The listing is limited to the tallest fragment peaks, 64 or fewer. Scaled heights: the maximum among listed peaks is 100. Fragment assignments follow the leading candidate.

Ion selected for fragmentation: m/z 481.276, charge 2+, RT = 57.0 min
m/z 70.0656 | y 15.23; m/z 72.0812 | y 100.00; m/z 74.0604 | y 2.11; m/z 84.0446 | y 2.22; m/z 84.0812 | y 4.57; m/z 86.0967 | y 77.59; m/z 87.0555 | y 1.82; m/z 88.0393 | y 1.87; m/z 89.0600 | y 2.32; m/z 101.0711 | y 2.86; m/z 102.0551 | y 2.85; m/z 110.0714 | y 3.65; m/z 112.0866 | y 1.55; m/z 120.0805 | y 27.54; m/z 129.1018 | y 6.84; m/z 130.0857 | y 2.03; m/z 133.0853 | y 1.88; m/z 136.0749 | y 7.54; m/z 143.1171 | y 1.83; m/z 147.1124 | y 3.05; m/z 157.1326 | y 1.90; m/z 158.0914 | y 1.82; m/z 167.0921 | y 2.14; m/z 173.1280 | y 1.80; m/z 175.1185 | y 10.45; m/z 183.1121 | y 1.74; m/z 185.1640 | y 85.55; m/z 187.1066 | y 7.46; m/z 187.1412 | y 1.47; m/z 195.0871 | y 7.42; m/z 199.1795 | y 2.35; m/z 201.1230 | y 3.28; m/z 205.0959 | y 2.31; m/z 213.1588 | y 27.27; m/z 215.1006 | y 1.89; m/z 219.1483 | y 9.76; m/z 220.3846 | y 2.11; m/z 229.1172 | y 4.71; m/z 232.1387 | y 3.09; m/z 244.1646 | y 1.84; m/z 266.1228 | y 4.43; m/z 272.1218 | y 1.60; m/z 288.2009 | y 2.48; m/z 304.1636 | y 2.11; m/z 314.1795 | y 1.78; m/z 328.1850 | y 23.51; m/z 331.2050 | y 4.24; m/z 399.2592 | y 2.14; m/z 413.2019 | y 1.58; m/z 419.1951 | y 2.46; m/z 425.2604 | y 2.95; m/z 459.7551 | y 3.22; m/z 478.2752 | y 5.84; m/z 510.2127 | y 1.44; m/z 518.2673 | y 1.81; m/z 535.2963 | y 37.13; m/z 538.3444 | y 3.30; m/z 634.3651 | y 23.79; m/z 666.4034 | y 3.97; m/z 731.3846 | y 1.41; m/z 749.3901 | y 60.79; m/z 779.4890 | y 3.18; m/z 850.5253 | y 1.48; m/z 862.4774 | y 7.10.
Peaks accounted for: y1+ at 175.12, y2+ at 232.14, y3+ at 331.21, y4+ at 478.28, y5+ at 535.30, y6+ at 634.37, y7+ at 749.39, y8+ at 862.48, b2+ at 213.16, b3+ at 328.19, y1-NH3+ at 158.09, y3-NH3+ at 314.18, y5-NH3+ at 518.27, y7-H2O+ at 731.38, a2+ at 185.16, int. DV-CO at 187.11, int. LD-CO at 201.12, int. GF at 205.10, int. DV at 215.10, int. LD at 229.12, int. DVG at 272.12, Imm-V at 72.08, Imm-L/I at 86.10, Imm-D at 88.04, Imm-R-NH3 at 112.09, Imm-F at 120.08
Peptide call: VLDVGFVGR
Confidence: 99%
Modified residues: none
Formula: C44H72N12O12
Bond coverage: 8 of 8
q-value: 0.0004
Protein match: Mitochondrial import inner membrane translocase subunit Tim29 (TIMM29, Q9BSF4)
Organism: Homo sapiens
Probably co-isolated: VFGSDSALQIHLR (3+), giving y2+ at 288.20, b3+ at 304.16, y3+ at 425.26, y4+ at 538.34, y5+ at 666.40, y6+ at 779.49, y7+ at 850.53

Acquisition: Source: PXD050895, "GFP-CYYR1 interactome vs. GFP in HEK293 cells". Taxon: Homo sapiens. Recorded for this sample: strain: HEK293; material: cell lysate; extract: GFP-Trap affinity pull-down. Protease: trypsin. Tandem mass spectra were obtained on Q Exactive HF-X by means of HCD fragmentation.